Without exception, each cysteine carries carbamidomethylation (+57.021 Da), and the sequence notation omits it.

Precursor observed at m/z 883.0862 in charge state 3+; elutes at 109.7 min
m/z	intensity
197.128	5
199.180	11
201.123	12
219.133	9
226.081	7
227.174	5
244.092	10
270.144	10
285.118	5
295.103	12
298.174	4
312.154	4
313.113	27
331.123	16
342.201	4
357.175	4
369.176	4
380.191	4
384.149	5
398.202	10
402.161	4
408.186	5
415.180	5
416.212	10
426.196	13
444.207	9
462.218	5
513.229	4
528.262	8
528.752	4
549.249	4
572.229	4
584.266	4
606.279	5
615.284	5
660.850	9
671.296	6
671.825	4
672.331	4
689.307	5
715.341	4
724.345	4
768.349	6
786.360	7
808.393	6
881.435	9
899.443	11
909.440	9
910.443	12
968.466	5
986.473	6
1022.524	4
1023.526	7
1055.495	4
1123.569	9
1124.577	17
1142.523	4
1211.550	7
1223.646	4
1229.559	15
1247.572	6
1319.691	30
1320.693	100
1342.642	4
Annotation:
  219.133 y(2) +VT
  227.174 b(2) +LL
  342.201 b(3) +D
  528.262 b(5) +GE
  786.360 b(9)
  899.443 b(10) +I
  986.473 b(11) +S
  1247.572 b(14) +SSS
  201.123 y(2)-H2O
  768.349 b(9)-H2O
  881.435 b(10)-H2O
  968.466 b(11)-H2O
  1055.495 b(12)-H2O
  1142.523 b(13)-H2O
  1229.559 b(14)-H2O
  1342.642 b(15)-H2O
  199.180 a(2)
  226.081 int GEG-H2O
  244.092 int GEG
  415.180 int LDGE
Best match: LLDGEGGGSISSSSLSSSSLSSSSASTVT
Est. probability: 90%
PTMs: none
Monoisotopic mass: 2646.2356 Da
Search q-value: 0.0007
Precursor neutral mass: 2646.237 Da
Peptide ends: one end was not made by the enzyme

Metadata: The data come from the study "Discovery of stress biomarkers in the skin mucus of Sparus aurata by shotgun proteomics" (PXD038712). Source species: Sparus aurata. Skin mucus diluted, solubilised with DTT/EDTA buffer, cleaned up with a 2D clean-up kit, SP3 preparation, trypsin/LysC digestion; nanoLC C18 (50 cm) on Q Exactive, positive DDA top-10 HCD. Recorded for this sample: material: skin mucus; treatment: hypoxia. Enzyme used for proteolysis: trypsin. Acquired on Q Exactive.